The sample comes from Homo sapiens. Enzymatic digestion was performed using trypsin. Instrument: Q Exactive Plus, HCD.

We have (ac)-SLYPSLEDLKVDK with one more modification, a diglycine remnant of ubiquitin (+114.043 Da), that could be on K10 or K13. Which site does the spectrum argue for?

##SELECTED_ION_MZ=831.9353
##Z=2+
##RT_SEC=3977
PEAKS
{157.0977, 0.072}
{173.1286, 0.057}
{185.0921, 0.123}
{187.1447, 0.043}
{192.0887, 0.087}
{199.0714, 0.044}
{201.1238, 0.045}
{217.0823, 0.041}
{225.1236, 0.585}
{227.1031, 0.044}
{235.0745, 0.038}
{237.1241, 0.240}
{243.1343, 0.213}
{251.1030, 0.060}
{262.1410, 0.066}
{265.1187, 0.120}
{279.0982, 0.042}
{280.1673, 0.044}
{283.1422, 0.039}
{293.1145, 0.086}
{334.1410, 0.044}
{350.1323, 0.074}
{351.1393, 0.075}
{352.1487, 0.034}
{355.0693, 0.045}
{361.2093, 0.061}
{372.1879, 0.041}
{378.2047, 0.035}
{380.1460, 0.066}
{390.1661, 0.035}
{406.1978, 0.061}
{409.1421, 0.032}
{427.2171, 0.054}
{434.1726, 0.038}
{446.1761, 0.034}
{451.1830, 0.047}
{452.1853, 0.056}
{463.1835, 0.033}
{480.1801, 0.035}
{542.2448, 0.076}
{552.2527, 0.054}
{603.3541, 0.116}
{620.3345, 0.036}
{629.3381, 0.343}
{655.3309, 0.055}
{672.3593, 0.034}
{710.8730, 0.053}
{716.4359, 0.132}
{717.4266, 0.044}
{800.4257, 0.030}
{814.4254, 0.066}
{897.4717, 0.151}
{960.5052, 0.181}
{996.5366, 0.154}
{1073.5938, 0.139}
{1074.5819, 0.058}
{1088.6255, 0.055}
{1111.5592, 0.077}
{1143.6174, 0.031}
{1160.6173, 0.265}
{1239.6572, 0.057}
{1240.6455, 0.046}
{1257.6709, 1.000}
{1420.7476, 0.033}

So it is K10: (ac)-SLYPSLEDLK(gg)VDK. A modification at K10 accounts for y2 at 262.1410 and y3 at 361.2093, whereas one at K13 does not.

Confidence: 99%
Peaks accounted for: 1257.6709 [y10] | 225.1236 [b2-H2O] | 629.3381 [y10^2] | 1160.6173 [y9] | 243.1343 [b2] | 960.5052 [y7] | 1073.5938 [y8] | 716.4359 [y5] | 185.0921 [internal PS] | 603.3541 [y4] | 542.2448 [internal PSLED] | 157.0977 [internal PS-CO] | 262.1410 [y2] | 814.4254 [y6-NH3] | 361.2093 [y3] | 406.1978 [b3] | 173.1286 [internal SL-CO] | 1239.6572 [y10-H2O] | 655.3309 [internal PSLEDL] | 710.8730 [y11^2] | 1240.6455 [y10-NH3] | 201.1238 [internal SL] | 620.3345 [y10-H2O^2] | 378.2047 [a3] | 1420.7476 [y11]